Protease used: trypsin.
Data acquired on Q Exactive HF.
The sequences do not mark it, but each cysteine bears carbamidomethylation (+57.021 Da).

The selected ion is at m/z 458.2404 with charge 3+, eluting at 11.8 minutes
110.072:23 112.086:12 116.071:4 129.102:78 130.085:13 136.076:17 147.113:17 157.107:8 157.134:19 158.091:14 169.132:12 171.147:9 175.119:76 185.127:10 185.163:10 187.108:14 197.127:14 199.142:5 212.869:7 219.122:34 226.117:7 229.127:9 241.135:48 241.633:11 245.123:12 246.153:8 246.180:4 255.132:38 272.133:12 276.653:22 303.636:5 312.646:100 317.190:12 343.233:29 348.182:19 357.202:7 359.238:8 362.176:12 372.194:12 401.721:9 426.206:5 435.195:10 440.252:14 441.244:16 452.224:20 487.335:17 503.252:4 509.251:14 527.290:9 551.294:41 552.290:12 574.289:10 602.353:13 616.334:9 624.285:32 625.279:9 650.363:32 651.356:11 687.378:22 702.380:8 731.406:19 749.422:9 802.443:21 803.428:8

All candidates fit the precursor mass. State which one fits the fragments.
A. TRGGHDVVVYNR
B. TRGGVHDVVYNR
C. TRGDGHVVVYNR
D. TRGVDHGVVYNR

The answer is A.

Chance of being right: 99%
Peak labels: 175.119 -> y1, 452.224 -> y3, 551.294 -> y4, 650.363 -> y5, 749.422 -> y6, 158.091 -> b3^2, 372.194 -> b4, 509.251 -> b5, 255.132 -> b5^2, 624.285 -> b6, 312.646 -> b6^2, 362.176 -> b7^2, 157.107 -> y1-18, 272.133 -> y2-17, 435.195 -> y3-17, 303.636 -> b6-18^2, 171.147 -> internal VV-28, 199.142 -> internal VV, 110.072 -> imm(H), 112.086 -> imm(R-17), 136.076 -> imm(Y)